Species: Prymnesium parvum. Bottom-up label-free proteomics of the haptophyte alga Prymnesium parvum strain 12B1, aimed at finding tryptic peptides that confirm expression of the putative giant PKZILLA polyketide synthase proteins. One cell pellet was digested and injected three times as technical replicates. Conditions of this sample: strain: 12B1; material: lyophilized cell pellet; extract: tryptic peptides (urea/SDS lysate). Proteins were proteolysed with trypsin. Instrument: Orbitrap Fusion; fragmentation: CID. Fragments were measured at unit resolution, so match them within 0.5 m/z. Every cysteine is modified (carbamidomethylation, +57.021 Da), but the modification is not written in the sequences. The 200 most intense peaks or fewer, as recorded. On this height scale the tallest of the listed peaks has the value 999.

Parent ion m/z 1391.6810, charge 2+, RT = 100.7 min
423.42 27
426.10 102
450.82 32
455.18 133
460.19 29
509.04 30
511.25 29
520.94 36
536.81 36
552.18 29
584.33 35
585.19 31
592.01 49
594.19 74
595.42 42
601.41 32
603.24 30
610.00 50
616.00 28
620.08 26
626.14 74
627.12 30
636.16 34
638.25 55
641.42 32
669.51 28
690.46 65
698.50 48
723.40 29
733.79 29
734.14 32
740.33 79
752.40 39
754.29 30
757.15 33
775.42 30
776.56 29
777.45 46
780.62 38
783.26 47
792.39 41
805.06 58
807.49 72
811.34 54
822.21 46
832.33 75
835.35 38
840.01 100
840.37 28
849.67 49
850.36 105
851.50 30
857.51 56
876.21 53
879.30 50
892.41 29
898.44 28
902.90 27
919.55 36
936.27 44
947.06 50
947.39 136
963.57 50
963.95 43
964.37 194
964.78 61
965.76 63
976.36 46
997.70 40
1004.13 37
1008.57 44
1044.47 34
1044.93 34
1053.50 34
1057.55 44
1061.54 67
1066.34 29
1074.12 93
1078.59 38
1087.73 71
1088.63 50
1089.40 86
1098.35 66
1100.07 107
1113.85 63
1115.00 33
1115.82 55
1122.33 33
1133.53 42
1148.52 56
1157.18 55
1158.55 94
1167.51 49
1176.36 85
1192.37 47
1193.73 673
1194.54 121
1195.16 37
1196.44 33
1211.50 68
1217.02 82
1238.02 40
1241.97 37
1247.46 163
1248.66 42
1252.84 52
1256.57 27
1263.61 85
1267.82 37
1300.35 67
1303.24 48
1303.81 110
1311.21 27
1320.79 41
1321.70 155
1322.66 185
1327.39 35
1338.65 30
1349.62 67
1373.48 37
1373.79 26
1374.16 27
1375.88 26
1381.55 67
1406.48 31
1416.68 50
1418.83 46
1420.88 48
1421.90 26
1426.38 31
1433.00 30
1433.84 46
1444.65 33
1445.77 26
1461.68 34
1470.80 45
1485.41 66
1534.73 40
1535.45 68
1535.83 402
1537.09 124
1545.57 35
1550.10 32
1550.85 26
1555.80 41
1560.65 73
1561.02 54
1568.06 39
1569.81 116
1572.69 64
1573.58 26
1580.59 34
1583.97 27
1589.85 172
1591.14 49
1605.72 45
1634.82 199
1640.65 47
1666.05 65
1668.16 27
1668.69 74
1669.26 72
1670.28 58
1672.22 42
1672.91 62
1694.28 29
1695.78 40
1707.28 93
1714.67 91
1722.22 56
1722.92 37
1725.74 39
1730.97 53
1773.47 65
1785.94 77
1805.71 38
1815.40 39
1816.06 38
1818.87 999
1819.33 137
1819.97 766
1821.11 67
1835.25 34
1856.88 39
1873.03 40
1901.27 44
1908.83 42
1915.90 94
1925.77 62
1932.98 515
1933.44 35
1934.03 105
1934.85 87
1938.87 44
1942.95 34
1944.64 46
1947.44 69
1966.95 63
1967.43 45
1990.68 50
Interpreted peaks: [(455.18, "y4+"), (740.33, "y7+"), (832.33, "b8-H2O+"), (850.36, "b8+"), (851.50, "b8+ isotope"), (947.39, "b9-NH3+"), (964.37, "b9+"), (1044.47, "b10-NH3+"), (1061.54, "b10+"), (1100.07, "y23-H2O++"), (1148.52, "b11+"), (1193.73, "y12+"), (1194.54, "y12+ isotope"), (1217.02, "y25++"), (1247.46, "b12+"), (1303.81, "y13-H2O+"), (1321.70, "y13+"), (1444.65, "b14-NH3+"), (1445.77, "b14-NH3+ isotope"), (1461.68, "b14+"), (1535.83, "y15+"), (1572.69, "b15-NH3+"), (1573.58, "b15-NH3+ isotope"), (1589.85, "b15+"), (1634.82, "y16+"), (1785.94, "b17+"), (1818.87, "y18+"), (1915.90, "y19-NH3+ or a19+"), (1932.98, "y19+")]
Best match: WYSEAAAANPSVDVQPVSAVLGDNPPK, probable, 90%
Mods: none | Calculated monoisotopic mass: 2781.3610 Da | Error: -4.9 ppm | From protein: Arf-GAP domain-containing protein (AB1Y20_007531, A0AB34IXX8) | Protein positions: 122-148 | Precursor neutral mass: 2781.347 Da | Residues whose order the peaks leave open: W1-Y2, S3-A8, D13-V14, P16-V17, S18-V20, L21-D23, N24-K27